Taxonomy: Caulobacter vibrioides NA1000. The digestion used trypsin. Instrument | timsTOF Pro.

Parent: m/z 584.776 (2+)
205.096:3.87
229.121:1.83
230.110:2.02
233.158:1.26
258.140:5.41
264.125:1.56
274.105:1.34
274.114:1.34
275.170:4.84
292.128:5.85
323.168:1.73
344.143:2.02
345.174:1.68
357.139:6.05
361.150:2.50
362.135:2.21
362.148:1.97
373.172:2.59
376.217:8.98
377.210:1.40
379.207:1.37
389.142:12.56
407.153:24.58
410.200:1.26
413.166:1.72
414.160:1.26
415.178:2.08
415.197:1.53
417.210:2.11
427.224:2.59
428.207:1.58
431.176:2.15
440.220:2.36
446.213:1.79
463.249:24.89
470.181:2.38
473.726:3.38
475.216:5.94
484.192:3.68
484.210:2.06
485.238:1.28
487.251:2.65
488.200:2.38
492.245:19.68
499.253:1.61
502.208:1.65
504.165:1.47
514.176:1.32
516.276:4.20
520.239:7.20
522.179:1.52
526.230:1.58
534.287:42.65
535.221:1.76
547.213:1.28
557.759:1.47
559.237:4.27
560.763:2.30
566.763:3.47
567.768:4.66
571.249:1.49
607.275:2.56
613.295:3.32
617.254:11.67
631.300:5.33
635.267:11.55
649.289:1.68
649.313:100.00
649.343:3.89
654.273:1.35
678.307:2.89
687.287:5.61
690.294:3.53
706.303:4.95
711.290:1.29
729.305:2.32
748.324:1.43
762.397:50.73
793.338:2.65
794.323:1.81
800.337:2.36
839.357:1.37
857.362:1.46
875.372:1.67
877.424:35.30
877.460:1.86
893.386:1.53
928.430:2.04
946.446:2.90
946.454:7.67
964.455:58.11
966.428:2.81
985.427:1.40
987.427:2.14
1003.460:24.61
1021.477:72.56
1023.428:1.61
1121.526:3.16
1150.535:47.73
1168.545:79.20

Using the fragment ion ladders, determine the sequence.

The 2+ precursor ion, m/z 584.776, has neutral mass 1167.537 Da.

y ladder, starting at 19.018 for water plus a proton, read from the C-terminus:
y2 275.170: +256.152 = perhaps K + Q (order unknown)
y3 376.217: +101.047 = T
y4 463.249: +87.032 = S
y5 534.287: +71.038 = A
y6 649.313: +115.026 = D
y7 762.397: +113.084 = L/I
y8 877.424: +115.027 = D
y9 964.455: +87.031 = S
y10 1021.477: +57.022 = G
Last y ion to MH+: 147.07 = F

b series from the N-terminal end, starting value H+ (1.007):
b2 205.096: +204.089 = perhaps F + G (order unknown)
b3 292.128: +87.032 = S
b4 407.153: +115.025 = D
b5 520.239: +113.086 = L/I
b6 635.267: +115.028 = D
b7 706.303: +71.036 = A
b8 793.338: +87.035 = S
What remains between the final b ion and the whole peptide (MH+, less water)? 357.20 = an unread stretch

Combined: FGSDLDAST[gap 256.152]. These steps give only the mass of each gap. Read L as L or I.

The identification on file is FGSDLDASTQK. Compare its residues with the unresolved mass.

Gap 256.152 -> QK (256.154)
Calculated mass 1167.541 Da; observed 1167.537 Da.

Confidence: 0.99
Marked peaks:
205.096: b2
258.140: y2-17
274.105: internal DAS
274.114: b3-18
275.170: y2
292.128: b3
344.143: internal DLD
373.172: internal GSDL
376.217: y3
389.142: b4-18
407.153: b4
415.178: internal DLDA
431.176: internal SDLD
463.249: y4
473.726: y9-18^2+
492.245: a5
516.276: y5-18
520.239: b5
534.287: y5
607.275: a6
617.254: b6-18
631.300: y6-18
635.267: b6
649.313: y6
678.307: a7
706.303: b7
762.397: y7
793.338: b8
877.424: y8
946.446: y9-18
964.455: y9
1003.460: y10-18
1021.477: y10
1168.545: precursor